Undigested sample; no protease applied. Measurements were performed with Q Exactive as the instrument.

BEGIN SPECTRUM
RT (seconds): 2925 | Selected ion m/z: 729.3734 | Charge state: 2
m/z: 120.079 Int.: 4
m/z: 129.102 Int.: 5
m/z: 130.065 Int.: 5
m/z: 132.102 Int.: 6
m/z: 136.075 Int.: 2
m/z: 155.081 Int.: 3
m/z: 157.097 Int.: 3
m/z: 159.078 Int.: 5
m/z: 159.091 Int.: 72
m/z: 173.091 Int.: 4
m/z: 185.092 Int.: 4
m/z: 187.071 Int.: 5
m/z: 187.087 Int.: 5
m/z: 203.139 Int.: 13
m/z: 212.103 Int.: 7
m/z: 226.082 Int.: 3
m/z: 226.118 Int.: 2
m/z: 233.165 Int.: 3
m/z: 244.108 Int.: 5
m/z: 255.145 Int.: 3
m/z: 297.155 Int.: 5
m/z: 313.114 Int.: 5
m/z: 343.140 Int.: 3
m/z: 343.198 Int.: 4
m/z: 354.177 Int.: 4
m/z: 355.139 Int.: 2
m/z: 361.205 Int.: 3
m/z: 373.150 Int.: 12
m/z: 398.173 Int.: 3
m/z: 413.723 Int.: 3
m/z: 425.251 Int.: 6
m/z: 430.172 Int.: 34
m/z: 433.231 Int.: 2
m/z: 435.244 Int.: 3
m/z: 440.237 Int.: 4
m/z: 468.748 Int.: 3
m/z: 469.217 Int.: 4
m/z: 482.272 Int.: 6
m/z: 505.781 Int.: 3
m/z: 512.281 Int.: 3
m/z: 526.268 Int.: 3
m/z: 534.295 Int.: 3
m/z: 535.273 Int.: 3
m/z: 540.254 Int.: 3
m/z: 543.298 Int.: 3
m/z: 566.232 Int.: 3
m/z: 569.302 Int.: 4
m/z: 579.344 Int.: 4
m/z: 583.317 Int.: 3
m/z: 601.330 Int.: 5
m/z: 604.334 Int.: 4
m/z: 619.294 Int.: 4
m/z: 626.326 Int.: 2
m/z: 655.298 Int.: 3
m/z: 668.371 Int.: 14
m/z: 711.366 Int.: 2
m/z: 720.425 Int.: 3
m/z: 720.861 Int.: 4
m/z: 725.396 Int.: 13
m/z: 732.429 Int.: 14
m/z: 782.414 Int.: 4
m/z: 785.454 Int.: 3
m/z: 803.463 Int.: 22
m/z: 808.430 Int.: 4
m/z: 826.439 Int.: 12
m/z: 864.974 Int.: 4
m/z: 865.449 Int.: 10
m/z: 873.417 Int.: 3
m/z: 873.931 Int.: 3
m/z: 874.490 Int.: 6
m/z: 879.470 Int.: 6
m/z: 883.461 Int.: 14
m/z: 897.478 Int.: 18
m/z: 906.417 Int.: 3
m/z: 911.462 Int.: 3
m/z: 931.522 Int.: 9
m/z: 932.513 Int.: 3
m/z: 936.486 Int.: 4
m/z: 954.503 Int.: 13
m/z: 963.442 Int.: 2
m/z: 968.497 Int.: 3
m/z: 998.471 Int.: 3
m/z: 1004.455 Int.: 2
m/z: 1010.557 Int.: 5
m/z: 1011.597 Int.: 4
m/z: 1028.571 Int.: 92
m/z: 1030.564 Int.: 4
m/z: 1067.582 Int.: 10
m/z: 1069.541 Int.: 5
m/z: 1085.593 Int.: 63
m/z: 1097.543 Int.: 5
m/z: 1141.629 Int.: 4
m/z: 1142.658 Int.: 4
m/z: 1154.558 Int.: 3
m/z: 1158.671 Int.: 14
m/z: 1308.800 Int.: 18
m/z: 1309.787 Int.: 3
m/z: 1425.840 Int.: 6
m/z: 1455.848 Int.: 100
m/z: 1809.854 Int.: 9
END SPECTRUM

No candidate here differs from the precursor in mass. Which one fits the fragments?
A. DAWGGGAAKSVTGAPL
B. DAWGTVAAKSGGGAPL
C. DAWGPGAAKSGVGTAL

DAWGPGAAKSGVGTAL, choice C. For the b and y ions, the match counts are 7 for A, 7 for B and 17 for C.

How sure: confident, 99%
Matched peaks:
| m/z | ion |
|---|---|
| 132.102 | y1 |
| 203.139 | y2 |
| 361.205 | y4 |
| 604.334 | y7 |
| 732.429 | y8 |
| 803.463 | y9 |
| 874.490 | y10 |
| 931.522 | y11 |
| 1028.571 | y12 |
| 1085.593 | y13 |
| 543.298 | y13^2 |
| 187.071 | b2 |
| 373.150 | b3 |
| 430.172 | b4 |
| 998.471 | b11 |
| 1097.543 | b12 |
| 1154.558 | b13 |
| 343.198 | y4-H2O |
| 785.454 | y9-H2O |
| 1010.557 | y12-H2O |
| 505.781 | y12-H2O^2 |
| 1067.582 | y13-H2O |
| 534.295 | y13-H2O^2 |
| 355.139 | b3-H2O |
| 566.232 | b6-H2O |
| 619.294 | b14-H2O^2 |
| 159.078 | a2 |
| 1069.541 | a12 |
| 720.861 | parent-NH3^2 |
| 129.102 | int. GV-CO |
| 155.081 | int. GP |
| 157.097 | int. GV |
| 173.091 | int. TA |
| 212.103 | int. GPG |
| 226.118 | int. PGA |
| 244.108 | int. WG |
| 297.155 | int. PGAA |
| 425.251 | int. PGAAK |
| 512.281 | int. PGAAKS |
| 159.091 | imm(W) |